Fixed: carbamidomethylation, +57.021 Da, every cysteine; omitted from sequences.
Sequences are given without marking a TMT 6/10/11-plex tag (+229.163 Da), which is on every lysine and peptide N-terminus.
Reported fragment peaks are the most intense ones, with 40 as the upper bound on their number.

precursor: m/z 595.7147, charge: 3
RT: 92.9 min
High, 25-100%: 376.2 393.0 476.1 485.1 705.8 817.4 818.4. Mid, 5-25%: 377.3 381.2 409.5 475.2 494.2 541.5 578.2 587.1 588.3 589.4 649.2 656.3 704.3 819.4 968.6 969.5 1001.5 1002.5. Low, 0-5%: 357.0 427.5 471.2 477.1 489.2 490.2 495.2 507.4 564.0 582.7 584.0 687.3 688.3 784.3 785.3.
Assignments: 376.2 -> y1 +K | 475.2 -> y2 +V | 588.3 -> y3 +L | 784.3 -> y5 +PV | 393.0 -> y5++ | 968.6 -> y7 +PS | 485.1 -> y7++ | 541.5 -> y8++ +I | 704.3 -> b4 | 817.4 -> b5 +I | 1001.5 -> b7 +PS | 656.3 -> b10++ +PVL | 705.8 -> b11++ +V | 377.3 -> y1 iso1
Best match: DFLVIPSPVLVK (0.99)
Modified residues: only the fixed ones; Theoretical neutral mass: 1784.1217 Da; Mass error: +0.3 ppm; Explained intensity: 63%; Bonds covered: 6 of 11; Protein match: Phosphatidylinositol 4-kinase alpha (PI4KA, P42356); Location: 509-520; Protein's organism: Homo sapiens; Measured neutral mass: 1784.122 Da; Order not shown by the fragments: D1-V4, P6-S7, P8-V9

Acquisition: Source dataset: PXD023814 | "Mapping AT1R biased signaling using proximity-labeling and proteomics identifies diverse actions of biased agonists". The biological source of the sample is Homo sapiens. Experimental condition: material: cells (streptavidin-enriched proximity-labeled proteins); genotype: doxycycline-inducible AT1R-APEX overexpression; extract: biotin-streptavidin enrichment; method: TMT multiplexed labeling, Orbitrap. Digestion: trypsin. Dissociation method: CID. Expect fragment mass errors of up to 0.5 m/z.